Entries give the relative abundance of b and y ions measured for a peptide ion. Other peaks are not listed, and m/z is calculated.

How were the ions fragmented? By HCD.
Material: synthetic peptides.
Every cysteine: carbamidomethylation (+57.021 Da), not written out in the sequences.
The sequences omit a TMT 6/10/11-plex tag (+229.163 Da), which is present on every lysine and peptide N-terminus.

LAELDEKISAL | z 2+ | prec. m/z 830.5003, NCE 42
343.254	99	b1
414.291	61	b2
543.334	81	b3
629.376	57	b7^2
656.418	26	b4
685.918	17	b8^2
729.434	28	b9^2
760.513	17	y5
764.953	6	b10^2
771.445	100	b5
889.556	30	y6
900.488	39	b6
1004.583	11	y7
1117.667	10	y8
1246.709	6	y9
1317.746	15	y10

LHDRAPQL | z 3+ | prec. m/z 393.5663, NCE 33
132.102	19	y1
240.660	15	b2^2
260.160	1	y2
343.254	31	b1
350.193	11	y6^2
357.213	2	y3
376.224	97	b4^2
411.743	100	b5^2
460.269	19	b6^2
480.313	4	b2
524.298	35	b7^2
584.352	1	y5
595.340	10	b3
699.378	3	y6

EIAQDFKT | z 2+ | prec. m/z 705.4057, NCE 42
359.213	100	b1
472.297	47	b2
477.323	20	y2
543.334	38	b3
624.392	44	y3
645.877	4	b7^2
671.393	20	b4
739.419	15	y4
786.419	74	b5
867.477	10	y5
933.488	13	b6
938.514	16	y6
1051.599	9	y7

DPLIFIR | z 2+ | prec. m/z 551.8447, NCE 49
175.119	88	y1
288.203	6	y2
345.197	100	b1
435.271	10	y3
442.250	43	b2
548.355	7	y4
555.334	100	b3
661.440	4	y5
668.418	33	b4
758.492	72	y6
815.486	5	b5